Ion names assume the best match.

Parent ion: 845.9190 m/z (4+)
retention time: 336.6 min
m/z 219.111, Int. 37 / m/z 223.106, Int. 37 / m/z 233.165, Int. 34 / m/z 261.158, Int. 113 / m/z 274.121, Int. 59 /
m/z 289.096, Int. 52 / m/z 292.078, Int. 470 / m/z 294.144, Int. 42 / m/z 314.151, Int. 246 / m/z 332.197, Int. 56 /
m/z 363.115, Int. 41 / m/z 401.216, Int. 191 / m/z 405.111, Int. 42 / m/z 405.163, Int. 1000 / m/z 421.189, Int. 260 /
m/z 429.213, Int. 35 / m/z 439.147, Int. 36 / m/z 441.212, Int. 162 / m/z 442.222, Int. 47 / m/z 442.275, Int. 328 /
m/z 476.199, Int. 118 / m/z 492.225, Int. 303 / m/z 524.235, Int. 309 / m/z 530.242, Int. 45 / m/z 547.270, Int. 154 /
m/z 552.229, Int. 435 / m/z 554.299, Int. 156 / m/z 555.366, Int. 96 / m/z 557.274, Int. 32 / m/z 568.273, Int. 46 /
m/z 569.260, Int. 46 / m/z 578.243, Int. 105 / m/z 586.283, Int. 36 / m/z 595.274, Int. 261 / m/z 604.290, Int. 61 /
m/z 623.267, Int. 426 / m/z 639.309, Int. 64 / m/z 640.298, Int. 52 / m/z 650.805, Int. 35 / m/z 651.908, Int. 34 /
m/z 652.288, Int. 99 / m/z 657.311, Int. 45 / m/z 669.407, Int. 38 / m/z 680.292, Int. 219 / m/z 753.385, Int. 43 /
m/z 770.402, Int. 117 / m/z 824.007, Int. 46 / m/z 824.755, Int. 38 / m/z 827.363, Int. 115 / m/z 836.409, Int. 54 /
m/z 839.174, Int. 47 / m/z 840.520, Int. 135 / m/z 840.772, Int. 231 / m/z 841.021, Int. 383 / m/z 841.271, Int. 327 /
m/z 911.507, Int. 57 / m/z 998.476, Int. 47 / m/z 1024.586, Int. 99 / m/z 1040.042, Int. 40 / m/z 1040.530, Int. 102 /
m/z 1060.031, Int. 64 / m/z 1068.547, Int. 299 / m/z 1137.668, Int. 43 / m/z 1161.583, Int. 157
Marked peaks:
  442.28 y4
  555.37 y5 +L
  669.41 y6 +N
  911.51 y8 +QN
  1024.59 y9 +L
  1137.67 y10 +L
  1040.04 y18^2+
  1068.55 y19^2+ +G
  1161.58 y20^2+ +W
  586.28 b6
  657.31 b7 +A
  770.40 b8 +I
  1060.03 y19-NH3^2+
  568.27 b6-H2O
  569.26 b6-NH3
  639.31 b7-H2O
  640.30 b7-NH3
  753.39 b8-NH3
First choice: ETGANLAIC(cam)QWGFDDEANHLLLQNNLPAVR via the M+1 peak
Reliability: 80%
Could also be: ETGANLAIC(cam)Q(deam)WGFDDEANHLLLQNNLPAVR (10%)
The 1 Da shift has two readings: isotope or deamidation.
Organism: Homo sapiens

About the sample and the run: The sample is from Homo sapiens. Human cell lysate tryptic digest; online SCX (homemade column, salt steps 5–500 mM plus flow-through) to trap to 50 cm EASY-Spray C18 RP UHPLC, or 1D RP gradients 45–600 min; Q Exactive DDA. Conditions of this sample: material: cell lysate tryptic digest; method: 1D RP UHPLC-MS/MS, 480 min gradient. Enzyme: trypsin. The technique used to fragment the peptides was HCD.